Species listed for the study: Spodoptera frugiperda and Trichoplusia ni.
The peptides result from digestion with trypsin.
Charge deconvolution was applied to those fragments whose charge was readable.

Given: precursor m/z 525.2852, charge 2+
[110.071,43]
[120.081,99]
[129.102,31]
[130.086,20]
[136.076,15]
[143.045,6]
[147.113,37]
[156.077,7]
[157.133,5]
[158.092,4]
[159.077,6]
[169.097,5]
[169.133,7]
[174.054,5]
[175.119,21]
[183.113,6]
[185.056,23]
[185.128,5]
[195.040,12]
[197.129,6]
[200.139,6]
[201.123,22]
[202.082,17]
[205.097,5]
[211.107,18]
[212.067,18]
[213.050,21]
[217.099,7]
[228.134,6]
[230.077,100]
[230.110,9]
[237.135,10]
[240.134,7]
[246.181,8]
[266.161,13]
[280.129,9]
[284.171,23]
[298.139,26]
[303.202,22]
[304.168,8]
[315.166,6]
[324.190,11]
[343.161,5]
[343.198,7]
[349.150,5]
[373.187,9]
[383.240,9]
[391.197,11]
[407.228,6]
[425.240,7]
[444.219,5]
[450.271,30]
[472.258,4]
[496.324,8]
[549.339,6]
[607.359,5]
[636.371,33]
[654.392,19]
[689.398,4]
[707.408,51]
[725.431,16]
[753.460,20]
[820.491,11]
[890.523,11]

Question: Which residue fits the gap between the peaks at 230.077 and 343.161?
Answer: The separation is 113.084, consistent with leucine or isoleucine (L/I) at residue mass 113.084.

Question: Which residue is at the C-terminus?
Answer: Residue: lysine (K).

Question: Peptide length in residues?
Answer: It has 10 residues.

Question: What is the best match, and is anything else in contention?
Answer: DNIASVFGVK (99%)

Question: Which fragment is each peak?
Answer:
ion	m/z
y1 +K	147.113
y2 +V	246.181
y3 +G	303.202
y4 +F	450.271
y5 +V	549.339
y6 +S	636.371
y7 +A	707.408
y8 +I	820.491
b2 +DN	230.077
b3 +I	343.161
y1-H2O	129.102
y1-NH3	130.086
y7-H2O	689.398
b2-H2O	212.067
b2-NH3	213.050
a2	202.082
a3	315.166
internal IA-CO	157.133
internal AS	159.077
internal IA	185.128
internal NI-CO	200.139
internal FG	205.097
internal NI	228.134
internal SVFG	391.197
imm. F	120.081

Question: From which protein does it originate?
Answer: Mismatch repair endonuclease PMS2 (LOC118272605, A0A9R0D976, Spodoptera frugiperda), residues 221 to 230 (not unique: other genes encoding it, 2).

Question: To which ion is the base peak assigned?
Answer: The peak at m/z 230.077 comes from b2, that is, the first 2 residues (DN), charge 1+.

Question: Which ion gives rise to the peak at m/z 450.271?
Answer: At m/z 450.271 the ion is y4, which denotes the last 4 residues (FGVK), charge 1+.

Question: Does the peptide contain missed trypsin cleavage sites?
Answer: The peptide contains none.